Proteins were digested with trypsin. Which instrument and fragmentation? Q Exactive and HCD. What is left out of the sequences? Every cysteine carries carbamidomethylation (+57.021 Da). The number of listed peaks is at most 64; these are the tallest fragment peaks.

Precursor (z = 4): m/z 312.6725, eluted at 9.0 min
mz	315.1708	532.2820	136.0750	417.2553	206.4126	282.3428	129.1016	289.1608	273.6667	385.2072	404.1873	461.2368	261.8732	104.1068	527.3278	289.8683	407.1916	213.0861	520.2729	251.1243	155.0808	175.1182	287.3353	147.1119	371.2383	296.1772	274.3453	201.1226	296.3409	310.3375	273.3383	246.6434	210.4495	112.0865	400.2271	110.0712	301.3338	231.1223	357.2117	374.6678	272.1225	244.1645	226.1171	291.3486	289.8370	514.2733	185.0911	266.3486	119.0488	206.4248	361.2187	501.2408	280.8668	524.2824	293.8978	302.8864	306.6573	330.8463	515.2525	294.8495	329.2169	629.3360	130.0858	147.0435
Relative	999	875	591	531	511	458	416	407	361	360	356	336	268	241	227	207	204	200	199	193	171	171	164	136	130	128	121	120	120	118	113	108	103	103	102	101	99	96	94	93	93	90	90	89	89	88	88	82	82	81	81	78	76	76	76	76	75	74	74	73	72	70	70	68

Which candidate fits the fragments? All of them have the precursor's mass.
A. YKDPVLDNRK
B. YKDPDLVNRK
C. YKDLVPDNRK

Answer: C
b and y ion matches: 4 for A, 3 for B and 8 for C.

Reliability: 99%
Fragment annotation: imm(R-NH3) = 112.0865 | y1-H2O = 129.1016 | y1-NH3 = 130.0858 | imm(Y) = 136.0750 | y1 = 147.1119 | y5 3+ = 210.4495 | y5-NH3 2+ = 306.6573 | y5 2+ = 315.1708 | internal-KDL = 357.2117 | y3-NH3 = 400.2271 | b3 = 407.1916 | y3 = 417.2553 | y4-H2O = 514.2733 | y4-NH3 = 515.2525 | b4 = 520.2729 | y4 = 532.2820 | y5 = 629.3360